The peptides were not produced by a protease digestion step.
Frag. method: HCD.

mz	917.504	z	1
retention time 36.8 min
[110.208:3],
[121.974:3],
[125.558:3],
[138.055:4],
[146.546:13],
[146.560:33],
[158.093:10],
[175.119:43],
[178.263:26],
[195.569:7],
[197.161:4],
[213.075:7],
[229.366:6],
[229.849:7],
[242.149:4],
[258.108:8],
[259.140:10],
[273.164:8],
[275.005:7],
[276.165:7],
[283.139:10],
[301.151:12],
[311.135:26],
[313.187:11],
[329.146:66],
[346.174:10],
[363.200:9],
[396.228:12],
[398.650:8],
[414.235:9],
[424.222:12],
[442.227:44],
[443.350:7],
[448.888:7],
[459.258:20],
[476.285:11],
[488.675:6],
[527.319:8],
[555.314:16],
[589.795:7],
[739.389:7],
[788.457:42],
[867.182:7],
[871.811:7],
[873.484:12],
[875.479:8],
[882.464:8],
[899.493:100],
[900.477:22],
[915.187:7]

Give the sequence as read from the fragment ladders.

Given a precursor m/z of 917.504 and a charge of 1+, the neutral mass equals 916.497 Da.

y fragments, read from the C-terminus, starting with one water and one proton (19.018):
y1 175.119: +156.101 = R
y2 276.165: +101.046 = T
y3 363.200: +87.035 = S
y4 476.285: +113.085 = L/I
y 788.457: +312.172 = a stretch that the mass alone does not identify
From the last y ion to the intact peptide (MH+): 129.05 = E

From the N-terminus, the b series, with one proton (1.007) as its origin:
b 258.108: +257.101 = a gap consistent with A + W, or E + Q
b 329.146: +71.038 = A
b 442.227: +113.081 = L/I
b 555.314: +113.087 = L/I
Remaining mass between the last b ion and MH+ - H2O: 344.18 = a stretch that the mass alone does not identify

b 258.108 plus y 788.457 differs from the neutral mass plus two protons by 128.05 = a gap consistent with Q, or A + G

What the steps support is E<128.05>ALLSTR; they leave the rest open. L is written for L/I.

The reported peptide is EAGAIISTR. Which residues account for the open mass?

128.05 Da is AG, whose residues add up to 128.059.
Peptide mass: 916.498 Da (calculated).

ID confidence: 99%
Annotation:
y1: 175.119
internal-GAI: 242.149
b3: 258.108
y2: 276.165
a4: 301.151
b4-H2O: 311.135
internal-AGAI: 313.187
b4: 329.146
y3: 363.200
a5: 414.235
b5-H2O: 424.222
b5: 442.227
y4-NH3: 459.258
y4: 476.285
a6: 527.319
b6: 555.314
y8: 788.457
precursor-H2O: 899.493
precursor-NH3: 900.477